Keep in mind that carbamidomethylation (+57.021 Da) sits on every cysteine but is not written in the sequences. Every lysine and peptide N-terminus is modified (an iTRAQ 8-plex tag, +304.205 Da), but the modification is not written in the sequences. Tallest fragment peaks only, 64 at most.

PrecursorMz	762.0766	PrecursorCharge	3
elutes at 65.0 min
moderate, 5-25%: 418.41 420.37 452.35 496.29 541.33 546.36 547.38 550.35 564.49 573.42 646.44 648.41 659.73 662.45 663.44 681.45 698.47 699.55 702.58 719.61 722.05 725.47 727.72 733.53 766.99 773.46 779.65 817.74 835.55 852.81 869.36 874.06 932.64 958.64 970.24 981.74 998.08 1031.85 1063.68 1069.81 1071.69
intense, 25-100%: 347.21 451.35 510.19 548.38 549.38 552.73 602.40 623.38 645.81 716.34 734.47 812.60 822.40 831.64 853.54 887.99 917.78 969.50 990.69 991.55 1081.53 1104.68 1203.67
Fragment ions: nothing assigned
Leading candidate: no confident match
Measured neutral mass: 2283.208 Da

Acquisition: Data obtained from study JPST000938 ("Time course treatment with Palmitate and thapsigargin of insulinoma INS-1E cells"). Sample: Rattus rattus. Conditions of this sample: material: INS-1E insulinoma cells; strain: INS-1E. Protease: trypsin. Measured on LTQ Orbitrap Velos (CID). The fragment scans are low resolution (about ±0.5 m/z).